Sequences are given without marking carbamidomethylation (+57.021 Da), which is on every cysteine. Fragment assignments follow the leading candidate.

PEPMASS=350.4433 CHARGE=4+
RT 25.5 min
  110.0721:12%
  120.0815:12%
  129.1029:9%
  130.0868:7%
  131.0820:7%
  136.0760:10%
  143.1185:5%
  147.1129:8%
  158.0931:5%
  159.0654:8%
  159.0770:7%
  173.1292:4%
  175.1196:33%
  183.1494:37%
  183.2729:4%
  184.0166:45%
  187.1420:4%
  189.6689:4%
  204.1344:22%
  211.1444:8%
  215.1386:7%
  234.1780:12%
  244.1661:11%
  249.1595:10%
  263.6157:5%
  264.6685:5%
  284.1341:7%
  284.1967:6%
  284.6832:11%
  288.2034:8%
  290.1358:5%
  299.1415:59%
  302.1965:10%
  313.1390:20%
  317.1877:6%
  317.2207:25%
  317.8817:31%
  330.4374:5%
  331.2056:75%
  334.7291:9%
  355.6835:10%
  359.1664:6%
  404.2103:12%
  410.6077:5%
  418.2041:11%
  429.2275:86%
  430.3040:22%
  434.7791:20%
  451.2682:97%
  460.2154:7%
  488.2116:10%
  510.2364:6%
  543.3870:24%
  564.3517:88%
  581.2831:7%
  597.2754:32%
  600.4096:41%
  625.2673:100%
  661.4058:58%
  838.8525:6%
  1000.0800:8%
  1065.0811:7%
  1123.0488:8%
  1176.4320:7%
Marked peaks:
110.0721  imm H
136.0760  imm Y
158.0931  y1-NH3
173.1292  a2
175.1196  y1
288.2034  y2
331.2056  y5 2+
359.1664  int SDR
418.2041  b7 2+
429.2275  y10 3+
451.2682  y3
488.2116  int SDRE
564.3517  y4
661.4058  y5
Top hit: LSDREHPLYLR
Chance of being right: 0.99
Chemical formula: C62H99N19O18; Error: +1.8 ppm; Share of listed intensity explained: 40%; Backbone bonds with an ion: 6 of 10; Order not fixed by the main ion series: S2-H6

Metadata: The sample was prepared from Homo sapiens. Protein digestion was performed with trypsin. MS2 fragmentation method: HCD.